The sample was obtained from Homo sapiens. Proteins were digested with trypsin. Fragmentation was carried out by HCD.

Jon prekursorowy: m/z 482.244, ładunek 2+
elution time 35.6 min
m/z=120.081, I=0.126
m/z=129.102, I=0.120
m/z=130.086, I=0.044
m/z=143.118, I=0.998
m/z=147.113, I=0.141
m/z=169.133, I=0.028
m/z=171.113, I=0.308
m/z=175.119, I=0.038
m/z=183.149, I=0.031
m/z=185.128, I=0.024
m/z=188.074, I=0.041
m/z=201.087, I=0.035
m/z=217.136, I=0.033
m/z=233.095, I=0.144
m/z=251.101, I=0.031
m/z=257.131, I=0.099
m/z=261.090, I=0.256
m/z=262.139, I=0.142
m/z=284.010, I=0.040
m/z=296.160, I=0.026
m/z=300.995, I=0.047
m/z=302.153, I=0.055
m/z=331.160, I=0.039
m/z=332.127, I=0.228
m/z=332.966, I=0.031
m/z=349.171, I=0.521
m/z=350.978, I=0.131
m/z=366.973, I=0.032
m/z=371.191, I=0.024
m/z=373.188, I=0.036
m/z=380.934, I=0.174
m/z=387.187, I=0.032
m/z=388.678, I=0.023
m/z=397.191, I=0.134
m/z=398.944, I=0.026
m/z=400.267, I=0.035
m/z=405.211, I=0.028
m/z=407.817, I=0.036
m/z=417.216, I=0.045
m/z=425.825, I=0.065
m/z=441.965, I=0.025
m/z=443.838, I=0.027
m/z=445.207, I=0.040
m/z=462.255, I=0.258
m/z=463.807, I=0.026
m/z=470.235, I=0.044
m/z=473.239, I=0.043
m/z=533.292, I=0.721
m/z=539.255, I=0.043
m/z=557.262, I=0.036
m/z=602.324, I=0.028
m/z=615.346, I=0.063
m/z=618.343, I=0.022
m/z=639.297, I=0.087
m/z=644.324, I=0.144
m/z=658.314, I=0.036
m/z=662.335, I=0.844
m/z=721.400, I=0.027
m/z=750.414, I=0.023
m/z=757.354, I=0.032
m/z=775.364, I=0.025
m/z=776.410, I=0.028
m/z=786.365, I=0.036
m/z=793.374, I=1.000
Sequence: GLMEAISDK, probability 99%
Intensity explained: 77%
Bond coverage: 7 of 8
Organism: Homo sapiens
Observed mass: 962.473 Da
Residues whose order the peaks leave open: G1-L2
What each peak is:
y1 +K	147.113
y2 +D	262.139
y3 +S	349.171
y4 +I	462.255
y5 +A	533.292
y6 +E	662.335
y7 +M	793.374
y7 2+	397.191
b2 +GL	171.113
b3 +M	302.153
y1-H2O	129.102
y1-NH3	130.086
y3-H2O	331.160
y6-H2O	644.324
y7-H2O	775.364
y7-NH3 2+	388.678
a2	143.118
precursor-H2O 2+	473.239
internal-AI	185.128
internal-EA	201.087
internal-ME-CO	233.095
internal-ME	261.090
internal-MEA	332.127
internal-AISD	387.187